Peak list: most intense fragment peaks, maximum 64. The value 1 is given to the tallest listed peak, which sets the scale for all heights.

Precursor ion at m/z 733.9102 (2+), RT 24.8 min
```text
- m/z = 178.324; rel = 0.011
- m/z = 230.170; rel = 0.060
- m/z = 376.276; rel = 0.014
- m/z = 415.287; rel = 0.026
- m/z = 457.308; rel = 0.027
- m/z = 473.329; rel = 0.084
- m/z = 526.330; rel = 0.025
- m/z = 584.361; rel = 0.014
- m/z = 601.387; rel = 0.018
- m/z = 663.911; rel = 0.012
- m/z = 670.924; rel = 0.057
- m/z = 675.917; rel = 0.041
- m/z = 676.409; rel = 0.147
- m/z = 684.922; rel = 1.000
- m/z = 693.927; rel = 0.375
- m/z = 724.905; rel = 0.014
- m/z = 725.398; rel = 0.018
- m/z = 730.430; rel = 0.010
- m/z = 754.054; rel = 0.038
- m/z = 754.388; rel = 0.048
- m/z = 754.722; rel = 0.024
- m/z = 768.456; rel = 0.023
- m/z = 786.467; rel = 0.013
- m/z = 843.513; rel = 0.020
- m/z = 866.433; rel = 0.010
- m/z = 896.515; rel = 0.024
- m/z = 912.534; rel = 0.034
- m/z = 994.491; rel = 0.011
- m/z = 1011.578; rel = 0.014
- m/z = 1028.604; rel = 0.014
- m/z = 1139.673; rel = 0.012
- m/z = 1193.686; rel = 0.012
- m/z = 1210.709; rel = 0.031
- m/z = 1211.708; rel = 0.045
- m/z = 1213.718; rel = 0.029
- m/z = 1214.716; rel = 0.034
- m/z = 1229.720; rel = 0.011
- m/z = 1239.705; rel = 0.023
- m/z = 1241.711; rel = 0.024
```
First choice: [TMT6plex]-ARS[Phospho]LEQPK[TMT6plex] (99%)
Mods: a TMT 6/10/11-plex tag on the N-terminus, phosphorylation on S3 and a TMT 6/10/11-plex tag on K8; Elemental formula: C55[13C]8H110N15[15N]2O20P; Monoisotopic mass: 1465.8060 Da; Precursor error: -0.1 ppm; Intensity explained: 57%; Cleavages seen: 6 of 7; Observed mass: 1465.806 Da
Annotation:
m/z 230.17: tag ion
m/z 376.28: y1
m/z 457.31: b2
m/z 473.33: y2
m/z 526.33: b3-98
m/z 584.36: y3-17
m/z 601.39: y3
m/z 684.92: parent-98^2
m/z 724.91: parent-18^2
m/z 725.40: parent-17^2
m/z 730.43: y4
m/z 768.46: b5-98
m/z 843.51: y5
m/z 866.43: b5
m/z 896.52: b6-98
m/z 912.53: y6-98
m/z 994.49: b6

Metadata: The sample originates from Mus musculus. The protein sample was treated with trypsin for digestion. MS used: Orbitrap Fusion Lumos.